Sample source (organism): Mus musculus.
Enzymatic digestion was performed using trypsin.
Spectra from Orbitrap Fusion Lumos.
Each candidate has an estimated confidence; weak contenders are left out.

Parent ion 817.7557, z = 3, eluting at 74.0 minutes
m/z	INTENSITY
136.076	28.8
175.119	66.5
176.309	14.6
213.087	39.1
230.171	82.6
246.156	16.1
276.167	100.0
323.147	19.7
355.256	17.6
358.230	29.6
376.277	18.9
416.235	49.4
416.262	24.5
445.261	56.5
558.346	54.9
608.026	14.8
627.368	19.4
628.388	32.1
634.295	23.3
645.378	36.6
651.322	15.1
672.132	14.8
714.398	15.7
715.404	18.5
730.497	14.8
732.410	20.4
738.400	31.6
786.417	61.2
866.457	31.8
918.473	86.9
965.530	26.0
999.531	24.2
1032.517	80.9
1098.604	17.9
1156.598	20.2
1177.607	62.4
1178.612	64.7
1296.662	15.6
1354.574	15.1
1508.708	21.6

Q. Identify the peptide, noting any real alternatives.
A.
1. [+229.1629]-QSLSSADNLEPDVQGHQVAAR [99%]

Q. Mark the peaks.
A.
ion	m/z
b7	918.47
cleaved tag	230.17
b8	1032.52
y1	175.12
y11 isotope	1178.61
y11	1177.61
b6-NH3	786.42
b2	445.26
b3	558.35
internal PD	213.09
b4	645.38
y8	866.46
y7	738.40
b1	358.23
y9	965.53
y4	416.26
internal PDVQGH	634.30
b5	732.41
internal QGH	323.15
b4-H2O	627.37
y2	246.16
b5-H2O	714.40

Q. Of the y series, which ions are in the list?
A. y1, y2, y4, y7, y8, y9 and y11.